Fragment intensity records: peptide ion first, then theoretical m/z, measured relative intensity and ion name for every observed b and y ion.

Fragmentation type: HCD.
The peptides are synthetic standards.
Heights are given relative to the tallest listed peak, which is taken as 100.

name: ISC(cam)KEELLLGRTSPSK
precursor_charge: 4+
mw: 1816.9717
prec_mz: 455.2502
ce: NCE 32
#m/e	relative abundance [%]	label
958.568	18	y9
860.418	12	b7
845.484	33	y8
747.334	21	b6
732.400	37	y7
729.420	44	y13++
675.378	11	y6
665.372	56	y12++
600.851	16	y11++
568.970	100	y15+++
539.959	37	y14+++
536.330	20	y10++
489.249	9	b4
479.788	26	y9++
423.246	29	y8++
366.704	9	y7++
331.198	16	y3
234.145	16	y2
201.123	32	b2
147.113	65	y1

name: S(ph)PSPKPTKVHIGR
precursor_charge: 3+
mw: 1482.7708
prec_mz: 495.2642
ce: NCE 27
#m/e	relative abundance [%]	label
907.547	18	y8
903.434	7	b8
610.367	25	y11++
581.352	21	y5
570.284	5	b10++
566.851	100	y10++
518.325	7	y9++
501.755	7	b9++
482.283	60	y4
454.277	53	y8++
355.227	5	y6++
352.090	5	b3
345.224	37	y3
291.180	39	y5++
265.058	12	b2
241.645	47	y4++
232.140	11	y2
175.119	7	y1

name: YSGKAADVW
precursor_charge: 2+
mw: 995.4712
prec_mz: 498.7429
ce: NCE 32
#m/e	relative abundance [%]	label
833.415	20	y8
792.389	30	b8
746.383	21	y7
693.320	56	b7
689.362	3	y6
578.293	20	b6
507.256	15	b5
436.219	9	b4
347.164	6	b7++
304.166	9	y2
251.103	15	b2
205.097	100	y1

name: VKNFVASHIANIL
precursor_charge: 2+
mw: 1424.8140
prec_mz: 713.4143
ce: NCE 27
#m/e	relative abundance [%]	label
1294.727	1	b12
1198.658	25	y11
1181.643	21	b11
1084.615	10	y10
1067.600	20	b10
996.562	11	b9
937.547	11	y9
883.478	8	b8
838.478	16	y8
767.441	8	y7
746.420	3	b7
680.409	6	y6
663.880	10	y12++
659.388	6	b6
647.867	72	b12++
591.325	100	b11++
588.350	10	b5
534.303	13	b10++
498.785	6	b9++
489.282	9	b4
442.243	5	b8++
430.266	3	y4
359.229	4	y3
342.214	8	b3
245.186	9	y2
228.171	21	b2
132.102	2	y1

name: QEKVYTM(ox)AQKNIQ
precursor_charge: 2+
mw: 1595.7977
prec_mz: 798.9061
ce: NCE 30
#m/e	relative abundance [%]	label
1211.609	42	y10
1112.541	76	y9
1095.514	34	b9
949.477	63	y8
749.383	26	b6
725.872	79	b12++
701.394	24	y6
670.356	66	y11++
669.330	47	b11++
648.335	34	b5
630.357	34	y5
502.298	74	y4
485.272	84	b4
386.203	24	b3
260.160	63	y2
258.108	42	b2
147.076	100	y1

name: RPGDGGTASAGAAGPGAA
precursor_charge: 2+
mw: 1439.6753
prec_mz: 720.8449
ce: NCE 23
#m/e	relative abundance [%]	label
1280.598	1	b16
1126.524	14	b14
1069.502	13	b13
998.465	35	b12
927.428	6	b11
870.406	14	b10
800.390	3	y11
799.369	7	b9
729.353	3	y10
712.337	29	b8
676.321	94	b17++
642.321	4	y9
641.300	35	b7
640.803	100	b16++
571.283	7	y8
563.765	4	b14++
514.262	4	y7
499.736	3	b12++
464.218	1	b11++
443.225	26	y6
426.210	3	b4
372.188	12	y5
315.166	14	y4
254.161	3	b2
161.092	1	y2

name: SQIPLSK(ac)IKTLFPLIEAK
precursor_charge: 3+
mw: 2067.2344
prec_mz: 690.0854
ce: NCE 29
#m/e	relative abundance [%]	label
1272.793	2	y11
1159.708	5	y10
1031.614	5	y9
930.566	1	y8
927.079	20	y16++
870.537	100	y15++
861.532	2	b15++
822.011	5	y14++
817.482	4	y7
765.469	7	y13++
670.413	7	y6
460.277	2	y4
347.193	4	y3
329.182	14	b3
218.150	5	y2
216.098	84	b2
147.113	1	y1

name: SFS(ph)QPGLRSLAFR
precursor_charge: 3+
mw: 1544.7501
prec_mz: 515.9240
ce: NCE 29
#m/e	relative abundance [%]	label
656.332	21	y11++
593.341	2	y5
572.833	19	y10++
508.804	100	y9++
460.277	6	y8++
402.106	2	b3
393.224	2	y3
375.224	1	y6++
235.108	18	b2
175.119	3	y1

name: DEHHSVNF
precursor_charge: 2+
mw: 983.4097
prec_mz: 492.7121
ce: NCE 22
#m/e	relative abundance [%]	label
819.338	13	b7
740.347	3	y6
705.295	19	b6
606.227	5	b5
603.289	1	y5
519.195	5	b4
435.199	4	y7++
410.173	100	b7++
382.136	2	b3
379.198	1	y3
370.677	4	y6++
353.151	4	b6++
280.129	34	y2
245.077	2	b2
166.086	17	y1

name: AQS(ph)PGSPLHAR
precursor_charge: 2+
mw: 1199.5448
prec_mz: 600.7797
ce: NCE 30
#m/e	relative abundance [%]	label
1001.456	12	y9
834.458	100	y8
737.405	16	y7
680.384	36	y6
593.352	36	y5
501.232	8	y9++
496.299	2	y4
417.733	32	y8++
383.215	10	y3
367.101	20	b3
340.696	14	y6++
246.156	10	y2
200.103	23	b2
175.119	6	y1

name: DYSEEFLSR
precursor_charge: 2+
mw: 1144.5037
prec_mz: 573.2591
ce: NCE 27
#m/e	relative abundance [%]	label
867.421	100	y7
780.389	25	y6
771.283	1	b6
651.346	31	y5
624.215	1	b5
522.303	21	y4
515.746	2	y8++
434.214	2	y7++
375.235	9	y3
366.130	5	b3
279.098	23	b2
262.151	11	y2
175.119	2	y1

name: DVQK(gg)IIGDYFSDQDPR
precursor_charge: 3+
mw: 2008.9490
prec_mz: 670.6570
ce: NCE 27
#m/e	relative abundance [%]	label
1425.664	1	y12
1312.580	4	y11
1293.647	2	b10
1199.496	15	y10
1146.579	15	b9
1142.475	3	y9
1027.448	7	y8
983.516	13	b8
898.434	10	y14++
868.489	3	b7
864.385	38	y7
834.405	10	y13++
811.467	15	b6
717.316	84	y6
713.336	2	y12++
698.383	16	b5
656.794	5	y11++
630.284	24	y5
600.252	2	y10++
585.299	7	b4
573.793	2	b9++
515.257	12	y4
514.228	3	y8++
492.261	2	b8++
432.696	8	y7++
387.199	4	y3
359.162	3	y6++
343.161	8	b3
272.172	100	y2
215.103	14	b2
175.119	2	y1

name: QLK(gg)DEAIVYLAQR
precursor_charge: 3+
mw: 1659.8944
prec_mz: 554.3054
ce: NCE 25
#m/e	relative abundance [%]	label
1174.610	2	b9
1011.547	9	b8
912.479	23	b7
862.515	4	y7
799.394	15	b6
749.430	49	y6
728.357	2	b5
710.383	3	y11++
650.362	100	y5
644.351	1	b10++
587.809	5	b9++
506.277	8	b8++
487.299	50	y4
456.743	12	b7++
431.761	2	y7++
400.201	4	b6++
375.219	16	y6++
374.215	36	y3
325.685	11	y5++
303.178	6	y2
244.153	2	y4++
242.150	2	b2
175.119	3	y1